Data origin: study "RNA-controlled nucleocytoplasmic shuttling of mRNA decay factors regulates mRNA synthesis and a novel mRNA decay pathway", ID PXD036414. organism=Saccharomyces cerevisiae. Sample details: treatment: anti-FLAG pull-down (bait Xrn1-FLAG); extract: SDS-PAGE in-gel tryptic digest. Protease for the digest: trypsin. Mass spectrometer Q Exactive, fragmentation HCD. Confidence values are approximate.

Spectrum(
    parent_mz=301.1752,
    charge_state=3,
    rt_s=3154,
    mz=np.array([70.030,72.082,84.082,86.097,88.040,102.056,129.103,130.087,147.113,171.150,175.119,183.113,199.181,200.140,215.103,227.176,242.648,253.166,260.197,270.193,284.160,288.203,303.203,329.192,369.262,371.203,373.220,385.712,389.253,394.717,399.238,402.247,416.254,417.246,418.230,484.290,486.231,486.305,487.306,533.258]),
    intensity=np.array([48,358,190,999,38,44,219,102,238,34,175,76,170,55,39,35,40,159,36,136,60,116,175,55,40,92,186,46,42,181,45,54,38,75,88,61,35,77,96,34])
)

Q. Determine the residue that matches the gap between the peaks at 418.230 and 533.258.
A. The residue matching the gap of 115.028 is aspartate (D), residue mass 115.027.

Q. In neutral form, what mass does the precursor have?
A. Neutral mass = 3 × (m/z − 1.00728) = 900.504 Da.

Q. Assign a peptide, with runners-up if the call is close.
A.
- LRVDN(deam)GVK (99%)

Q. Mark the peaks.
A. immonium V = 72.082, immonium K-NH3 = 84.082, immonium L/I = 86.097, immonium D = 88.040, y1-H2O = 129.103, y1-NH3 = 130.087, y1 = 147.113, VD internal = 215.103, b4 2+ = 242.648, b2-NH3 = 253.166, b2 = 270.193, y3 = 303.203, b3 = 369.262, RVD internal = 371.203, y7-H2O 2+ = 385.712, y7 2+ = 394.717, y4 = 418.230, b4 = 484.290, RVDN(deam) internal = 486.231, y5 = 533.258

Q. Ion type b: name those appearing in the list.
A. b2, b3 and b4.

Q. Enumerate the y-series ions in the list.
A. y1, y3, y4, y5 and y7.

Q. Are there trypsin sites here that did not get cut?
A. n = 1; after R2.

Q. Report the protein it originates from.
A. Eukaryotic translation initiation factor 2A (YGR054W, P53235), residues 400 to 407.